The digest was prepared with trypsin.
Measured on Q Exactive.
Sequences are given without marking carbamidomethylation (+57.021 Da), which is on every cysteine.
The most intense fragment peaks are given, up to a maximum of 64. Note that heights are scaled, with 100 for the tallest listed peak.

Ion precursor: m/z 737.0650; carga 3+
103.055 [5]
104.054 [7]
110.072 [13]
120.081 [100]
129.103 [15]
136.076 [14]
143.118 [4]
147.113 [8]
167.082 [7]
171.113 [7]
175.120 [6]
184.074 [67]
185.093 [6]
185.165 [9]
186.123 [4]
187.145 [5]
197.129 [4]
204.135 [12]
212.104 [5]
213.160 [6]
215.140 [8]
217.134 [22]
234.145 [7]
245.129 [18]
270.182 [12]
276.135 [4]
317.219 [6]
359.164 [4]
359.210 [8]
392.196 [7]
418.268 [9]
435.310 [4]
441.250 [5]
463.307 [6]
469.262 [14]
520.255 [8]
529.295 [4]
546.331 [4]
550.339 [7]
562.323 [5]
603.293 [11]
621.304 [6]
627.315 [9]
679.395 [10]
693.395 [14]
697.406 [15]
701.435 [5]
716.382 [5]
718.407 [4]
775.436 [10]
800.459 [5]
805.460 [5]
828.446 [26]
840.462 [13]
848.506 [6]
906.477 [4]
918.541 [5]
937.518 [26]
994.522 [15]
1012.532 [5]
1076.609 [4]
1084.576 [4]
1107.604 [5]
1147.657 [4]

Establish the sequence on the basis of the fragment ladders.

The precursor has m/z 737.0650 and charge 3+, which gives a neutral mass of 2208.173 Da.

Beginning at water plus a proton (19.018), read the y ions from the C-terminus:
y1 147.113: +128.095 = K
y2 204.135: +57.022 = G
y3 317.219: +113.084 = L/I
y4 418.268: +101.049 = T
y5 546.331: +128.063 = Q
y6 693.395: +147.064 = F
y7 840.462: +147.067 = F
y8 937.518: +97.056 = P
y9 1084.576: +147.058 = F
Going from the last y ion to the whole peptide (MH+): 1124.60 = unidentified residues

b ladder, read from the N-terminal end, beginning with a proton (1.007):
b2 213.160: +212.153 = perhaps L/I + V (order unknown)
b4 463.307: +250.147 = perhaps H + L/I (order unknown)
b5 550.339: +87.032 = S
b6 697.406: +147.067 = F
b7 828.446: +131.040 = M
b9 1012.532: +184.086 = perhaps P + S (order unknown)

Across the two ladders, b 1012.532 to the complement of y 1084.576: 113.08 = L/I

Partial sequence: {212.153}{250.147}SFM{184.086}LFPFFQTLGK. Read L as L or I.

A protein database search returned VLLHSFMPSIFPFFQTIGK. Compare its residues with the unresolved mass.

VL weighs 212.152, for the gap of 212.153.
LH weighs 250.143, for the gap of 250.147.
PS weighs 184.085, for the gap of 184.086.
The peptide's calculated mass is 2208.181 Da.

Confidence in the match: 0.99
Peak annotations: imm M (104.054), imm H (110.072), imm F (120.081), y1-H2O (129.103), int. IG-CO (143.118), y1 (147.113), int. PS-H2O (167.082), int. IG (171.113), int. PS (185.093), a2 (185.165), y2-H2O (186.123), int. TI-CO (187.145), int. TI-H2O (197.129), y2 (204.135), b2 (213.160), int. TI (215.140), int. FP-CO (217.134), int. FP (245.129), int. FQ (276.135), y3 (317.219), int. FPF (392.196), y4 (418.268), a4 (435.310), b4 (463.307), y8++ (469.262), int. PFFQ (520.255), y5-NH3 (529.295), y5 (546.331), b5 (550.339), int. PFFQT (621.304), b6-H2O (679.395), y6 (693.395), b6 (697.406), b7 (828.446), y7 (840.462), y8 (937.518), b9-H2O (994.522), b9 (1012.532), y9 (1084.576), b10-H2O (1107.604)